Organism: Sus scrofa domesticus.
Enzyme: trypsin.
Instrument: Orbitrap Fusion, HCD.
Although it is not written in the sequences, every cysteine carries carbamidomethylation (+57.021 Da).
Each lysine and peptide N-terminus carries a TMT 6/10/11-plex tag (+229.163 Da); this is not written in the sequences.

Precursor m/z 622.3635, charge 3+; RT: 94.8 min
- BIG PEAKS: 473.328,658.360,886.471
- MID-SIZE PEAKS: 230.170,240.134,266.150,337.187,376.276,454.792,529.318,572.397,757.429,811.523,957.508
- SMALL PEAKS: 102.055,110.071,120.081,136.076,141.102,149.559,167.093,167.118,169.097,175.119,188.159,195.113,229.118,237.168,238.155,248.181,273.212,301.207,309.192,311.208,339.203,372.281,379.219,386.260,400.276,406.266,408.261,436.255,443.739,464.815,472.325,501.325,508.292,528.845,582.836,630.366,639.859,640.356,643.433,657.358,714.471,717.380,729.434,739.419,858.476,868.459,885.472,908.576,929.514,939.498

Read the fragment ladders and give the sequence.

Precursor m/z = 622.3635, charge = 3+, neutral mass = 1864.069 Da.

y series, read from the C-terminus, beginning at water plus a proton (19.018):
y1 376.276: +357.258 = K(+229.16)
y2 473.328: +97.052 = P
y3 572.397: +99.069 = V
y4 643.433: +71.036 = A
y5 714.471: +71.038 = A
y6 811.523: +97.052 = P
y7 908.576: +97.053 = P
Remaining mass between the last y ion and MH+: 956.50 = a gap that this step does not resolve

Stepping through the b ions from the N-terminus, beginning from a proton (1.007):
b1 301.207: +300.200 = A with the terminal +229.16
b2 400.276: +99.069 = V
b3 529.318: +129.042 = E
b4 658.360: +129.042 = E
b5 757.429: +99.069 = V
b6 886.471: +129.042 = E
b7 957.508: +71.037 = A

Match = AVEEVEAPPAAVPK, mass (calc.) = 1864.071 Da.

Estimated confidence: confident, 99%
Peak assignments: 376.28 -> y1+, 473.33 -> y2+, 237.17 -> y2++, 572.40 -> y3+, 643.43 -> y4+, 714.47 -> y5+, 811.52 -> y6+, 406.27 -> y6++, 908.58 -> y7+, 454.79 -> y7++, 301.21 -> b1+, 400.28 -> b2+, 529.32 -> b3+, 658.36 -> b4+, 757.43 -> b5+, 886.47 -> b6+, 957.51 -> b7+, 640.36 -> b4-H2O+, 739.42 -> b5-H2O+, 868.46 -> b6-H2O+, 939.50 -> b7-H2O+, 273.21 -> a1+, 372.28 -> a2+, 501.33 -> a3+, 630.37 -> a4+, 729.43 -> a5+, 858.48 -> a6+, 929.51 -> a7+, 141.10 -> int(AP-CO), 167.12 -> int(PP-CO), 169.10 -> int(AP), 195.11 -> int(PP), 229.12 -> int(VE), 240.13 -> int(PAA), 266.15 -> int(APP), 337.19 -> int(APPA), 339.20 -> int(PAAV), 436.26 -> int(PPAAV), 102.06 -> imm. E, 230.17 -> intact tag